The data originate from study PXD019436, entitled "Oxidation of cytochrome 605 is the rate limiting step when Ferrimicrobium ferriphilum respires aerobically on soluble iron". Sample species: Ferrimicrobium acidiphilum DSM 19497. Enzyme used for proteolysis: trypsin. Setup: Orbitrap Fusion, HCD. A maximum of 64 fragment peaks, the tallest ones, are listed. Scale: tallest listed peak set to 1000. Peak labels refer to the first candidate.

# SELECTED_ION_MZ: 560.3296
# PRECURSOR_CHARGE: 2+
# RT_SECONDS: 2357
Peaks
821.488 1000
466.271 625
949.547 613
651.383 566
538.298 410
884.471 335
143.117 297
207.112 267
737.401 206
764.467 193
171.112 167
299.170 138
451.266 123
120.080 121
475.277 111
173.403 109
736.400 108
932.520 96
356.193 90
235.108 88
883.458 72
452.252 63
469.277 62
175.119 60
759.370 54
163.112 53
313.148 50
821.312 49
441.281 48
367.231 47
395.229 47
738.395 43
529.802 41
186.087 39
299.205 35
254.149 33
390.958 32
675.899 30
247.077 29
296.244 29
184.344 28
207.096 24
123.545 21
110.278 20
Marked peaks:
mz,ion
143.12,a2
171.11,b2
175.12,y1
186.09,int. QG
299.17,b3
356.19,b4
441.28,a5
451.27,y3
452.25,b5-NH3
466.27,y8-H2O^2
469.28,b5
475.28,y8^2
538.30,y4
651.38,y5
764.47,y6
821.49,y7
932.52,y8-NH3
949.55,y8
Suggested sequence: AVQGLLSYLR - 0.99
Molecular formula: C51H86N14O14; Theoretical neutral mass: 1118.6448 Da; Intensity explained: 70%; Bond coverage: 7 of 9; Measured neutral mass: 1118.645 Da; Stretches of unproven order: A1-V2, Y8-L9